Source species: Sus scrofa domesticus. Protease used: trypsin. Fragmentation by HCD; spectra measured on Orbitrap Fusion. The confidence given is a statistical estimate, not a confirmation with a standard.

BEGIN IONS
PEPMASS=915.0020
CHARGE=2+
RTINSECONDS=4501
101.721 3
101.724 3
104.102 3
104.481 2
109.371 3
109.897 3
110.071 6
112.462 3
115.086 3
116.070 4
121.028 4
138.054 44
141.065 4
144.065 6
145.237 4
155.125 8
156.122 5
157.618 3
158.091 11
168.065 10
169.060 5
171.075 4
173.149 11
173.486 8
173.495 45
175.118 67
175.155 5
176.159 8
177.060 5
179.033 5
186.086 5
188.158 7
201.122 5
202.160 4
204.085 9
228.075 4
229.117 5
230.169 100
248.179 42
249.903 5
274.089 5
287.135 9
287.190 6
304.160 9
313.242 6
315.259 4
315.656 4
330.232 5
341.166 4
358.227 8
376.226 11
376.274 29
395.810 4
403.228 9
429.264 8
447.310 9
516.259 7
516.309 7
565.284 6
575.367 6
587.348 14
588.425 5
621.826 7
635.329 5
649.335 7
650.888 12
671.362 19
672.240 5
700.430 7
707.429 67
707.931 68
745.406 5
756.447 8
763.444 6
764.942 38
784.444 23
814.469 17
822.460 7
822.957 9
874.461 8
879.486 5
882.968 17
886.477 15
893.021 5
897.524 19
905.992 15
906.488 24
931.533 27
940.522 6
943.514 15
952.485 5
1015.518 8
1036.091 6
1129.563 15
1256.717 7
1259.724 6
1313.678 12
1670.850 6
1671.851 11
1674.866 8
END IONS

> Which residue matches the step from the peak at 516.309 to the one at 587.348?
A gap of 71.039 fits alanine (A), residue mass 71.037.

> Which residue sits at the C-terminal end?
Arginine [R].

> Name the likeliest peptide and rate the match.
  ANDDLK[+229.1629]ENIAIVER (0.99)

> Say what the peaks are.
intact tag at 230.169, y10^2+ iso1 at 707.931, y1 at 175.118, y10^2+ at 707.429, y11^2+ at 764.942, parent-NH3^2+ at 906.488, y7 at 814.469, b8 at 1129.563, b6 at 886.477, parent-H2O^2+ at 905.992, y8 at 943.514, y5 at 587.348, y9^2+ at 650.888, b10 at 1313.678, a2 at 158.091, y2-NH3 at 287.135, y12^2+ iso1 at 822.957, y2 at 304.160, y3 at 403.228, b7 at 1015.518, y12^2+ at 822.460, y6 at 700.430, y4 at 516.309, b9^2+ at 621.826, b8^2+ at 565.284, y13^2+ at 879.486, b2 at 186.086, b2-NH3 at 169.060